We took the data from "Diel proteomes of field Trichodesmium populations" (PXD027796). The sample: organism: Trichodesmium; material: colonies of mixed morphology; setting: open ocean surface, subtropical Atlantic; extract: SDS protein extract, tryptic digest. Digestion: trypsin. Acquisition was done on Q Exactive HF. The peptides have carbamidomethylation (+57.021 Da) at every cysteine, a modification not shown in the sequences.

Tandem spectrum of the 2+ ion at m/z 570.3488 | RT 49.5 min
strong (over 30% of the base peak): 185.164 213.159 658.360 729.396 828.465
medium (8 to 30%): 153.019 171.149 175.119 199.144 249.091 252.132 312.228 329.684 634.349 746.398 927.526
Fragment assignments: 171.149 is internal VV-28, 175.119 is y1, 185.164 is a2, 199.144 is internal VV, 213.159 is b2, 312.228 is b3, 329.684 is y6(2+), 658.360 is y6, 729.396 is y7, 828.465 is y8, 927.526 is y9
Best match: VLVVAPNSGKR
Estimated confidence: very high, 99%
Mods: none
Calculated monoisotopic mass: 1138.6822 Da
Cleavages seen: 5 of 10
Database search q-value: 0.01
Residues the ladder does not order: V1-L2, P6-K10